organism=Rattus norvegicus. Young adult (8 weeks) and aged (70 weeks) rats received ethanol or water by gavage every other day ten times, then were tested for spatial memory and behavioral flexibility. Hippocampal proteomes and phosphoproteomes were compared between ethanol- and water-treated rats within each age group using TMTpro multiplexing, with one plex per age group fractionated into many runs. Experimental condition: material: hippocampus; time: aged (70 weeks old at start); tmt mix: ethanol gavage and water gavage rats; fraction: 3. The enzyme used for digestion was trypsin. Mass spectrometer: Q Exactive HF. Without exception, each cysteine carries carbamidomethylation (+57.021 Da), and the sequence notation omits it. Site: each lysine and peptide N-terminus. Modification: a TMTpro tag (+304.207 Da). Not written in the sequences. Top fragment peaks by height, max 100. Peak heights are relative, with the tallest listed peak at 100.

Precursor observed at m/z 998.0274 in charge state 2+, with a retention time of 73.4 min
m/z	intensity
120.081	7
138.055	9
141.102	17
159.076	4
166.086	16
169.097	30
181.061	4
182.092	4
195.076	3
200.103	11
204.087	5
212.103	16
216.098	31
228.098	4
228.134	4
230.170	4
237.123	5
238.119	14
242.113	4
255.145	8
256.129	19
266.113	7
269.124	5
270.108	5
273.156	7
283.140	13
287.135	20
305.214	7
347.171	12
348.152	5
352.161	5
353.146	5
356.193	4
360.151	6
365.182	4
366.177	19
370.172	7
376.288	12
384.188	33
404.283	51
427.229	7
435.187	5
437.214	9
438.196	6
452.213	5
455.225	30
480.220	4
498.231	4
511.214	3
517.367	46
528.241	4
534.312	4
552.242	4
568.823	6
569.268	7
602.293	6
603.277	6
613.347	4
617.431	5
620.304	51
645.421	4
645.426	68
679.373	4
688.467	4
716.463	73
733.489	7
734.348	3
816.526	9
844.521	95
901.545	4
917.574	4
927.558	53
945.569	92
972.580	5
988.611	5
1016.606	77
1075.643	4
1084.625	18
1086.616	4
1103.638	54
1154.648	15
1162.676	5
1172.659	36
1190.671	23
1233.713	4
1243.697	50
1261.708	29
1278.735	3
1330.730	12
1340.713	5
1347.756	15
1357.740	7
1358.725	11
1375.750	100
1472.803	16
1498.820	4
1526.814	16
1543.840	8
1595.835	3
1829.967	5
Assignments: 120.081 is Imm-F, 141.102 is int(PA-CO), 159.076 is int(AS), 166.086 is y1, 169.097 is int(PA), 200.103 is int(QA), 212.103 is int(NP), 216.098 is int(SQ), 237.123 is y2, 238.119 is int(PAS-H2O), 256.129 is int(PAS), 269.124 is int(ASQ-H2O), 283.140 is int(ANP), 287.135 is int(ASQ), 305.214 is tag ion, 347.171 is y3-H2O, 348.152 is y3-NH3, 360.151 is int(SSAN), 365.182 is y3, 370.172 is int(SANP), 376.288 is a1, 384.188 is int(PASQ), 404.283 is b1, 435.187 is y4-NH3, 452.213 is y4, 455.225 is int(PASQA), 517.367 is b2, 602.293 is y6-H2O, 603.277 is y6-NH3, 617.431 is a3, 620.304 is y6, 645.426 is b3, 688.467 is a4, 716.463 is b4, 734.348 is y7, 816.526 is a5, 844.521 is b5, 917.574 is a6, 927.558 is b6-H2O, 945.569 is b6, 988.611 is a7, 1016.606 is b7, 1075.643 is a8, 1086.616 is b8-NH3, 1103.638 is b8, 1162.676 is a9, 1172.659 is b9-H2O, 1190.671 is b9, 1233.713 is a10, 1243.697 is b10-H2O, 1261.708 is b10, 1347.756 is a11, 1357.740 is b11-H2O, 1358.725 is b11-NH3, 1375.750 is b11, 1472.803 is b12, 1526.814 is b13-NH3, 1543.840 is b13, 1829.967 is b16
First choice: VIQAQTASSANPASQAF (prob. 99%)
PTMs: only the fixed ones | Error: +0.4 ppm | Explained intensity: 85% | Bond coverage: 16 of 16 | From protein: Syntenin-1 (Sdcbp, Q9JI92) | Protein's organism: Rattus norvegicus | Neutral mass: 1994.040 Da